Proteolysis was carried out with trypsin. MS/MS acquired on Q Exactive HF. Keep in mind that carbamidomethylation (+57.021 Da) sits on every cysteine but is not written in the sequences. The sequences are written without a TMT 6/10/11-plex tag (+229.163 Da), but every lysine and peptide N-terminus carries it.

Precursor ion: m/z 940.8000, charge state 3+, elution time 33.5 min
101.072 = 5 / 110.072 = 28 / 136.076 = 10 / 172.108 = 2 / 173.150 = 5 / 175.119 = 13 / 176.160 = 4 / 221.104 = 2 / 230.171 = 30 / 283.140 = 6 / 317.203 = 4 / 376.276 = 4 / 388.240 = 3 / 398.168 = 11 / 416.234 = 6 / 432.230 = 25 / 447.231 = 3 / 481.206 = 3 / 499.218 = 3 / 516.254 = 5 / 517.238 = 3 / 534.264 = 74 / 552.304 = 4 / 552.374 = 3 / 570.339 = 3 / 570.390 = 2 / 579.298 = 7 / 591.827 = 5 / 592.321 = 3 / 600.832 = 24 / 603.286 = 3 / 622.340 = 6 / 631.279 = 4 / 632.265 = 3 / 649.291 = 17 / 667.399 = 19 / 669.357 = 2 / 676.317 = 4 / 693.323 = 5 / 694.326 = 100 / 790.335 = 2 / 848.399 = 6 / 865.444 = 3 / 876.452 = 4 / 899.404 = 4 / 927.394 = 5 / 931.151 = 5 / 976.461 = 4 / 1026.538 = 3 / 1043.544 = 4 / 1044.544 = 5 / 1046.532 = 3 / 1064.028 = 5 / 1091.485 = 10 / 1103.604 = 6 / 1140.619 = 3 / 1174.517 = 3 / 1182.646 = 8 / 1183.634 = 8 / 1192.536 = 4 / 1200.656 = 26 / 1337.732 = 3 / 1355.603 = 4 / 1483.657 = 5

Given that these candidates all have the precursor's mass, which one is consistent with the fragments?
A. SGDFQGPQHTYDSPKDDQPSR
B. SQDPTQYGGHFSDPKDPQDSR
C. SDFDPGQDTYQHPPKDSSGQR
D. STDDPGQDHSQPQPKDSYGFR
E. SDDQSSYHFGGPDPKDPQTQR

Answer C: SDFDPGQDTYQHPPKDSSGQR. Matching the b and y ions to the spectrum gives 2 for A, 2 for B, 21 for C, 2 for D and 3 for E.

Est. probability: 90%
What each peak is: 101.072 is imm. Q | 110.072 is imm. H | 136.076 is imm. Y | 175.119 is y1+ | 230.171 is whole tag | 283.140 is int. PGQ | 317.203 is b1+ | 398.168 is int. DPGQ | 432.230 is b2+ | 447.231 is y4+ | 499.218 is int. PGQDT | 516.254 is y5-H2O+ | 517.238 is y5-NH3+ | 534.264 is y5+ | 552.304 is y8++ | 552.374 is int. PPK | 579.298 is b3+ | 591.827 is y9-H2O++ | 592.321 is y9-NH3++ | 600.832 is y9++ | 631.279 is y6-H2O+ | 632.265 is y6-NH3+ | 649.291 is y6+ | 667.399 is int. PPKD | 669.357 is y10++ | 676.317 is b4-H2O+ | 694.326 is b4+ | 848.399 is b6+ | 865.444 is y13++ | 899.404 is b14-NH3++ | 976.461 is b7+ | 1064.028 is y17++ | 1091.485 is b8+ | 1103.604 is y8+ | 1174.517 is b9-H2O+ | 1182.646 is y9-H2O+ | 1183.634 is y9-NH3+ | 1192.536 is b9+ | 1200.656 is y9+ | 1355.603 is b10+ | 1483.657 is b11+